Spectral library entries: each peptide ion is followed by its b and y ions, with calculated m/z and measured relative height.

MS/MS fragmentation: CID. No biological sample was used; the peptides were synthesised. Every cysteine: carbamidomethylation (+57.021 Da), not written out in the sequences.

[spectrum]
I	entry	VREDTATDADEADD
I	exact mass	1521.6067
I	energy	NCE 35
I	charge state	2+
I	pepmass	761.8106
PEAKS
(249.072,30) <y2>
(256.177,20) <b2>
(320.109,40) <y3>
(449.151,50) <y4>
(500.246,90) <b4>
(537.739,60) <b10^2+>
(564.178,100) <y5>
(601.294,100) <b5>
(602.260,190) <b11^2+>
(635.216,110) <y6>
(637.778,210) <b12^2+>
(672.331,190) <b6>
(695.292,1000) <b13^2+>
(712.276,90) <y13^2+>
(750.242,30) <y7>
(773.379,90) <b7>
(851.290,110) <y8>
(888.406,140) <b8>
(922.327,40) <y9>
(959.443,310) <b9>
(1023.375,30) <y10>
(1074.470,120) <b10>
(1203.512,210) <b11>
(1267.444,40) <y12>
(1274.550,170) <b12>

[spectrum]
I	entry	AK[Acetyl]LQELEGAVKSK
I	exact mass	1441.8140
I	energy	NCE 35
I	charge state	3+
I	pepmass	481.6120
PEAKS
(234.145,20) <y2>
(242.150,140) <b2>
(295.187,60) <y6^2+>
(306.671,10) <b5^2+>
(355.234,50) <b3>
(359.708,20) <y7^2+>
(362.240,20) <y3>
(363.213,20) <b6^2+>
(416.250,60) <y8^2+>
(427.735,10) <b7^2+>
(456.245,20) <b8^2+>
(461.308,50) <y4>
(532.345,20) <y5>
(544.801,130) <y10^2+>
(589.367,160) <y6>
(601.343,1000) <y11^2+>
(612.335,140) <b5>
(648.862,20) <b12^2+>
(686.396,60) <y12^2+>
(718.409,90) <y7>
(725.419,50) <b6>
(831.493,10) <y8>
(854.462,10) <b7>
(911.483,10) <b8>
(960.536,10) <y9>

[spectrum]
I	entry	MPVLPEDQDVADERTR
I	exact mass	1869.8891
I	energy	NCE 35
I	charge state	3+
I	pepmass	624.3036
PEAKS
(281.159,20) <y4^2+>
(328.169,90) <b3>
(423.725,50) <y7^2+>
(441.253,60) <b4>
(545.268,40) <y9^2+>
(561.310,20) <y4>
(602.781,30) <y10^2+>
(667.348,20) <b6>
(715.829,1000) <y12^2+>
(772.371,300) <y13^2+>
(821.905,290) <y14^2+>
(846.443,10) <y7>
(870.432,400) <y15^2+>
(1025.461,10) <b9>

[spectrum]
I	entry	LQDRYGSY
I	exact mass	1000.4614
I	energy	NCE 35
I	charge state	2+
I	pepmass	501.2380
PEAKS
(182.081,420) <y1>
(242.150,250) <b2>
(269.113,120) <y2>
(326.135,40) <y3>
(338.674,20) <b5^2+>
(357.177,40) <b3>
(380.667,30) <y6^2+>
(410.701,270) <b7^2+>
(444.696,160) <y7^2+>
(489.198,270) <y4>
(513.278,110) <b4>
(645.299,90) <y5>
(676.341,100) <b5>
(733.363,150) <b6>
(760.326,1000) <y6>
(820.395,370) <b7>
(888.385,80) <y7>

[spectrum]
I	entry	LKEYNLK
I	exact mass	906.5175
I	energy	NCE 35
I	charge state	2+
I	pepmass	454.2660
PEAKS
(147.113,30) <y1>
(242.186,130) <b2>
(260.197,20) <y2>
(371.229,80) <b3>
(374.240,30) <y3>
(397.724,410) <y6^2+>
(534.292,20) <b4>
(537.303,160) <y4>
(648.335,70) <b5>
(666.346,1000) <y5>
(761.419,50) <b6>
(794.441,60) <y6>

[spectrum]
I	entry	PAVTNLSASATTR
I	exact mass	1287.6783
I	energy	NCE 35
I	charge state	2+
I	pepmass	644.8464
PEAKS
(268.166,120) <b3>
(276.167,30) <y2>
(369.213,80) <b4>
(377.214,60) <y3>
(448.251,190) <y4>
(483.256,90) <b5>
(511.267,20) <y10^2+>
(535.283,250) <y5>
(560.801,80) <y11^2+>
(596.340,260) <b6>
(606.321,300) <y6>
(683.372,50) <b7>
(693.353,1000) <y7>
(754.409,50) <b8>
(806.437,380) <y8>
(841.441,30) <b9>
(912.479,20) <b10>
(920.480,340) <y9>
(1013.526,20) <b11>
(1021.527,530) <y10>
(1114.574,10) <b12>
(1120.596,230) <y11>
(1191.633,40) <y12>

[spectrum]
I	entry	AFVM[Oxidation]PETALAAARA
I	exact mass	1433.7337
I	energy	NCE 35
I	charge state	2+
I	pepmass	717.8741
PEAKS
(219.113,30) <b2>
(246.156,20) <y2>
(317.193,40) <y3>
(318.181,110) <b3>
(388.230,70) <y4>
(437.243,40) <y9^2+>
(459.267,80) <y5>
(465.217,270) <b4>
(485.769,40) <y10^2+>
(559.287,220) <y11^2+>
(572.352,90) <y6>
(608.821,160) <y12^2+>
(643.389,70) <y7>
(673.350,440) <b13^2+>
(682.356,140) <y13^2+>
(691.312,110) <b6>
(744.436,50) <y8>
(792.360,40) <b7>
(863.397,50) <b8>
(873.479,40) <y9>
(970.532,1000) <y10>
(976.481,60) <b9>
(1047.518,60) <b10>
(1117.567,140) <y11>
(1118.555,90) <b11>
(1189.592,30) <b12>
(1216.635,40) <y12>

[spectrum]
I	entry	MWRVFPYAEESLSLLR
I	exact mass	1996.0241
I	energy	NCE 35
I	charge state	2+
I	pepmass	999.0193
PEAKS
(318.127,64) <b2>
(401.287,11) <y3>
(473.764,21) <y8^2+>
(474.228,160) <b3>
(488.319,53) <y4>
(509.282,32) <y9^2+>
(526.263,21) <b8^2+>
(573.297,74) <b4>
(590.814,43) <y10^2+>
(601.403,43) <y5>
(639.340,43) <y11^2+>
(655.305,32) <b10^2+>
(688.435,458) <y6>
(698.821,64) <b11^2+>
(712.875,32) <y12^2+>
(720.365,245) <b5>
(755.363,53) <b12^2+>
(762.409,32) <y13^2+>
(798.879,85) <b13^2+>
(817.478,372) <y7>
(840.459,181) <y14^2+>
(855.421,53) <b14^2+>
(911.963,96) <b15^2+>
(933.499,138) <y15^2+>
(946.520,170) <y8>
(980.481,160) <b7>
(1017.557,117) <y9>
(1051.518,128) <b8>
(1180.621,404) <y10>
(1277.674,1000) <y11>
(1309.603,372) <b10>
(1396.635,53) <b11>
(1424.742,542) <y12>
(1509.719,117) <b12>
(1523.810,362) <y13>
(1596.752,53) <b13>
(1709.836,96) <b14>
(1822.920,202) <b15>

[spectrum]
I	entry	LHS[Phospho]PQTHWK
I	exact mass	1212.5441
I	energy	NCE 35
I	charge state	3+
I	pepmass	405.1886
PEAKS
(147.113,30) <y1>
(235.629,40) <y3^2+>
(251.150,360) <b2>
(258.104,20) <b4^2+>
(286.153,100) <y4^2+>
(322.134,110) <b5^2+>
(333.192,200) <y2>
(350.182,50) <y5^2+>
(372.657,1000) <b6^2+>
(398.709,540) <y6^2+>
(418.149,190) <b3>
(441.187,200) <b7^2+>
(470.251,90) <y3>
(482.208,250) <y7^2+>
(534.227,160) <b8^2+>
(550.737,600) <y8^2+>
(571.299,190) <y4>
(643.260,40) <b5>
(699.357,10) <y5>

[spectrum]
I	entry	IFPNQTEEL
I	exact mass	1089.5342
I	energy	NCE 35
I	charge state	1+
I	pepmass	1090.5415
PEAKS
(600.314,20) <b5>
(619.293,20) <y5>
(701.362,30) <b6>
(830.389,1000) <y7>
(959.447,160) <b8>
(977.457,30) <y8>

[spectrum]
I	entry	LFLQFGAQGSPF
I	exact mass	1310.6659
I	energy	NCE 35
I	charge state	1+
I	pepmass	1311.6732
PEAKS
(535.251,30) <y5>
(606.288,10) <y6>
(649.371,30) <b5>
(663.310,30) <y7>
(777.429,80) <b7>
(810.378,120) <y8>
(905.488,230) <b8>
(938.437,120) <y9>
(962.509,120) <b9>
(1049.542,1000) <b10>
(1051.521,90) <y10>
(1146.594,20) <b11>

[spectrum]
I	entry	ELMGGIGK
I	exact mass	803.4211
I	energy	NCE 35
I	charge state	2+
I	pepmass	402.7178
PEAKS
(147.113,20) <y1>
(204.134,500) <y2>
(243.134,50) <b2>
(281.655,430) <y6^2+>
(317.218,120) <y3>
(374.240,200) <y4>
(431.196,1000) <b4>
(562.302,330) <y6>

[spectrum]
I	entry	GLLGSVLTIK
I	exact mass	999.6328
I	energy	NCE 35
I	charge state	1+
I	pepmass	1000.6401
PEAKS
(341.218,161) <b4>
(361.245,419) <y3>
(428.250,65) <b5>
(474.329,1000) <y4>
(527.319,387) <b6>
(573.397,387) <y5>
(640.403,419) <b7>
(660.429,452) <y6>
(717.451,742) <y7>
(741.451,807) <b8>
(830.535,807) <y8>
(854.535,355) <b9>
(943.619,32) <y9>